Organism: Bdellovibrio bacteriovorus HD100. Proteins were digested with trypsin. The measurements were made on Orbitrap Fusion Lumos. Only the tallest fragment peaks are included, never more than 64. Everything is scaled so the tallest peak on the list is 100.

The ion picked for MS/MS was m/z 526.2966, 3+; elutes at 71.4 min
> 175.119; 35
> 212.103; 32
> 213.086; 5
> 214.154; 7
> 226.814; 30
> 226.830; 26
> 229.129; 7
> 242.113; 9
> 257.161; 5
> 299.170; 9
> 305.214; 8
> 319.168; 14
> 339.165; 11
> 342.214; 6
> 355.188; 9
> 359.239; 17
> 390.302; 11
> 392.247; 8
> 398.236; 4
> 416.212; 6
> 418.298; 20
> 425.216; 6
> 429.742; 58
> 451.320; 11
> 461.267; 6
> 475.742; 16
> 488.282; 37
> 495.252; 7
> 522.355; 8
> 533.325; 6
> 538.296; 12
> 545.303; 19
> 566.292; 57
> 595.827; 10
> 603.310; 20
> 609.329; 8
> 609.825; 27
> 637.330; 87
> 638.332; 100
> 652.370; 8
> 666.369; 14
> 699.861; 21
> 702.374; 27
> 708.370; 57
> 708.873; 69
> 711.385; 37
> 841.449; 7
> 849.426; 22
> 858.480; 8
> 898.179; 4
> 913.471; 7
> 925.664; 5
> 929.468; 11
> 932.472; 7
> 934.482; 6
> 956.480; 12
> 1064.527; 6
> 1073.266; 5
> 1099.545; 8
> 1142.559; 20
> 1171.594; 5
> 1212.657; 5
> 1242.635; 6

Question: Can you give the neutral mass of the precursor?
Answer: Take the m/z, subtract 1.00728, multiply what remains by 3, and you get 1575.868 Da.

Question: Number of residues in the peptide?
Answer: Peptide length = 10 residues.

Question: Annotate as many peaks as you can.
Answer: y7 2+ 429.742, y4 488.282, y1 175.119, y6 702.374, b7 2+ 609.825, b1 418.298, y9-NH3 1142.559, y5 603.310, b6 2+ 545.303, y3 359.239, b8 2+ 666.369, y8-NH3 956.480, a1 390.302, whole tag 305.214, y7 858.480, y2-NH3 229.129, y7-NH3 841.449, y3-NH3 342.214

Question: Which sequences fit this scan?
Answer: (+304.21)-LWDRVDELAR - 0.99

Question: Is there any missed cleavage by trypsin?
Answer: Missed cleavages: 1; C-terminal to R4.